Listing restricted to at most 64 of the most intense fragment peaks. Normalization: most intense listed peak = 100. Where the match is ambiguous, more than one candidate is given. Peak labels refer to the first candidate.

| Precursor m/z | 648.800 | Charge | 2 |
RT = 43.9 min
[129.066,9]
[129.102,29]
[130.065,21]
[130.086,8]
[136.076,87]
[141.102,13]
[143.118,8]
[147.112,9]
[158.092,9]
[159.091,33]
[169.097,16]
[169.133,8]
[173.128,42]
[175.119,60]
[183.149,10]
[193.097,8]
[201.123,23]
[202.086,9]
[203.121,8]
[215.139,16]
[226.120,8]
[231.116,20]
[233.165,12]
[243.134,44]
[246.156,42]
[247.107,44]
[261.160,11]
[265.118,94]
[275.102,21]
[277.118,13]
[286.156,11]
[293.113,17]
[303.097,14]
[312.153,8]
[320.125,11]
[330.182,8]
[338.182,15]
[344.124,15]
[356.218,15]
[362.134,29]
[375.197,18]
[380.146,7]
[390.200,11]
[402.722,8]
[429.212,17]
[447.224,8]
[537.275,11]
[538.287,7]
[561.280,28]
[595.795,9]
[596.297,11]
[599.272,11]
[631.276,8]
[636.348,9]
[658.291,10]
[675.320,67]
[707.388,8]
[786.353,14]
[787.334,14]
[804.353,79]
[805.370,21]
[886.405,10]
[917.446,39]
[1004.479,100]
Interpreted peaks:
175.119 y1
246.156 y2
375.197 y3
561.280 y4
675.320 y5
917.446 y7
1004.479 y8
293.113 b2
380.146 b3
158.092 y1-NH3
658.291 y5-NH3
786.353 y6-H2O
787.334 y6-NH3
275.102 b2-H2O
362.134 b3-H2O
265.118 a2
173.128 SL-CO internal
201.123 SL internal
215.139 LQ[Deamidated]-CO internal
243.134 LQ[Deamidated] internal
136.076 Imm-Y
159.091 Imm-W
Candidate peptides:
1. Q[Deamidated]YSLQ[Deamidated]NWEAR - high
PTMs: deamidation on Q1 and deamidation on Q5; Chemical formula: C57H81N15O20; Monoisotopic mass: 1295.5782 Da; Intensity explained: 58%; Bonds covered: 7 of 9; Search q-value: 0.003; Protein match: Glutathione synthetase (GSS, P48637); Taxon: Homo sapiens; Precursor neutral mass: 1295.585 Da

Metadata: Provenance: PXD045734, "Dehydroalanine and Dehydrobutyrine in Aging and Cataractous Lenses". Species: Homo sapiens. Conditions of this sample: material: lens fiber cells; extract: urea-insoluble fraction; lens region: outer nucleus. The sample was digested using trypsin. Acquisition: HCD on Q Exactive.